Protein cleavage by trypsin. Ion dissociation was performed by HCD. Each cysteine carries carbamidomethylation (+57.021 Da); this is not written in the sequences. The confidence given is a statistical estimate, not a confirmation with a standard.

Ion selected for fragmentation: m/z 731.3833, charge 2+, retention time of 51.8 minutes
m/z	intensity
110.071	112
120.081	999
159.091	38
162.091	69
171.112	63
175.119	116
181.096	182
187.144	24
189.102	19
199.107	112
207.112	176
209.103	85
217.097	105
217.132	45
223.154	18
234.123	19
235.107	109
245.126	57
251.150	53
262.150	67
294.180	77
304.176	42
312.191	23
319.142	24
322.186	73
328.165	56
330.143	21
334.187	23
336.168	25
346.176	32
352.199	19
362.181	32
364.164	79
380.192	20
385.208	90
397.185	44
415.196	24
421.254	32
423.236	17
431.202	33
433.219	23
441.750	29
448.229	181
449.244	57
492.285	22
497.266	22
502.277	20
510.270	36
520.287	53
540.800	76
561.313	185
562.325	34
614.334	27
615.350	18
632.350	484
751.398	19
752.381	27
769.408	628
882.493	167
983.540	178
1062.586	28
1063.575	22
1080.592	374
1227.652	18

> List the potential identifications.
#1 FSFPTIHAIWSR	near certain

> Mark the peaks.
110.071 H immonium, 120.081 F immonium, 159.091 W immonium, 171.112 internal PT-CO, 175.119 y1, 181.096 internal PT-H2O, 199.107 internal PT, 207.112 a2, 209.103 internal HA, 217.097 b2-H2O, 223.154 internal IH-CO, 235.107 b2, 245.126 y2-NH3, 251.150 internal IH, 262.150 y2, 294.180 internal PTI-H2O, 312.191 internal PTI, 322.186 internal IHA, 328.165 internal FPT-H2O, 334.187 internal TIH-H2O, 346.176 internal FPT, 352.199 internal TIH, 364.164 b3-H2O, 385.208 y6++, 423.236 internal TIHA, 431.202 y3-NH3, 441.750 y7++, 448.229 y3, 520.287 internal PTIHA, 540.800 y9++, 561.313 y4, 614.334 y10++, 632.350 y5, 751.398 y6-H2O, 752.381 y6-NH3, 769.408 y6, 882.493 y7, 983.540 y8, 1062.586 y9-H2O, 1063.575 y9-NH3, 1080.592 y9, 1227.652 y10

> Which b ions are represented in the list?
b2.

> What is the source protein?
Geranylgeranyl pyrophosphate synthase (GGPS1, O95749), residues 213 to 224.

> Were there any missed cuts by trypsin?
None.

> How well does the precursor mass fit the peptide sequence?
The mass error is -3.0 ppm, as the calculated m/z is 731.3855.